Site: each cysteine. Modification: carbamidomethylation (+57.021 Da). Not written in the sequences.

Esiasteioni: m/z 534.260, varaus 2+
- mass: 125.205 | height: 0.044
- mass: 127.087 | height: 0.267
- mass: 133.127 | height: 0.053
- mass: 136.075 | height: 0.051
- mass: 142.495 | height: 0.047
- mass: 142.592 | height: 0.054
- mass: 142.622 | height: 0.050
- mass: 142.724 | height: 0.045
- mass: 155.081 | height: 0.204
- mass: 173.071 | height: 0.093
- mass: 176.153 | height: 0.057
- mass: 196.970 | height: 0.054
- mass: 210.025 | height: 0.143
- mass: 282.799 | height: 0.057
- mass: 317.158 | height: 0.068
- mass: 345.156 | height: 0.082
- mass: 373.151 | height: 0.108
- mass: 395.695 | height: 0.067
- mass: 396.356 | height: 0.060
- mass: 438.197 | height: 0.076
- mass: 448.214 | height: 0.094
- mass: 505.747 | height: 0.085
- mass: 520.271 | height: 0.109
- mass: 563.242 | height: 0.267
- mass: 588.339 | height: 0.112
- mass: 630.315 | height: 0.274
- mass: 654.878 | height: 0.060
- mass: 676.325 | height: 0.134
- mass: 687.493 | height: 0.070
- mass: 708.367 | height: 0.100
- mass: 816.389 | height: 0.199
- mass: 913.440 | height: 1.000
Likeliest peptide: GPPGEP[Oxidation]GVEGR (very low)
Peak identities:
127.087 → a2
155.081 → b2
438.197 → b5
448.214 → y9-H2O²⁺
505.747 → y10²⁺
630.315 → y6
816.389 → y8
913.440 → y9

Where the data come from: Protease used: trypsin. Spectra from Orbitrap Fusion, fragmentation method HCD.